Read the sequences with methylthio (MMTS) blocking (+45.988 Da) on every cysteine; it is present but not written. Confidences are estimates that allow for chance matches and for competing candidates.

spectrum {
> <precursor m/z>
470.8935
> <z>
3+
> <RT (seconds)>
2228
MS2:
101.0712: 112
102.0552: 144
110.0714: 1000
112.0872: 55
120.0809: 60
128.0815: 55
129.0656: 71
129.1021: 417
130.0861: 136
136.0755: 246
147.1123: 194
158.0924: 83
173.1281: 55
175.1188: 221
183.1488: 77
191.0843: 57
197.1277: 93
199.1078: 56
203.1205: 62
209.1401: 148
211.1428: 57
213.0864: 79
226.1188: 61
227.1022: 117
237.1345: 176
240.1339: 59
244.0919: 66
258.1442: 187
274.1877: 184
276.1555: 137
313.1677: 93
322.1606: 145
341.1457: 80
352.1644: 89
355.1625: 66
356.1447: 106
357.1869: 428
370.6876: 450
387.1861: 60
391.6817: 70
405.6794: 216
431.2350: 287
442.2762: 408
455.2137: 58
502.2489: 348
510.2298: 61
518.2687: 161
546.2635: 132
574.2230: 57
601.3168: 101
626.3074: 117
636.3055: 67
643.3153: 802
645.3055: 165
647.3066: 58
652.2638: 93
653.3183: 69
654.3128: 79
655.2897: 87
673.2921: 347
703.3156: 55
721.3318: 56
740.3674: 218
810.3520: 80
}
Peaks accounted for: y1 +K at 147.11; y2 +E at 276.16; y4 +PE at 502.25; y5 +V at 601.32; b2 +HV at 237.13; b5 +ESG at 510.23; b6 +Y at 673.29; b7 +H at 810.35; b7(2+) at 405.68; b8(2+) +V at 455.21; y1-H2O at 129.10; y1-NH3 at 130.09; y2-H2O at 258.14; y3-H2O at 387.19; a2 at 209.14; int PEE at 356.14; imm. E at 102.06; imm. H at 110.07; imm. Y at 136.08
Leading candidate: HVESGYHVPEEK (99%)
Mods: none
Chemical formula: C62H91N17O21
Backbone bonds with an ion: 7 of 11
Protein match: GLC7-interacting protein 3 (GIP3, Q03016)
Location: 1039-1050
Taxon: Saccharomyces cerevisiae
Measured neutral mass: 1409.659 Da

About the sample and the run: Species of origin: Saccharomyces cerevisiae. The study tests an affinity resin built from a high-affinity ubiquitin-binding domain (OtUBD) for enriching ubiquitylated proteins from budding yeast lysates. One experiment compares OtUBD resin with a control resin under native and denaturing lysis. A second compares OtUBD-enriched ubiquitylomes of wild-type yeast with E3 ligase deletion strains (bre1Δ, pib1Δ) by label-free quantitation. Conditions of this sample: material: whole cell lysate, affinity pulldown eluate; medium: YPD; time: mid-exponential phase. The enzyme used for digestion was trypsin. The peptides were measured on Q Exactive.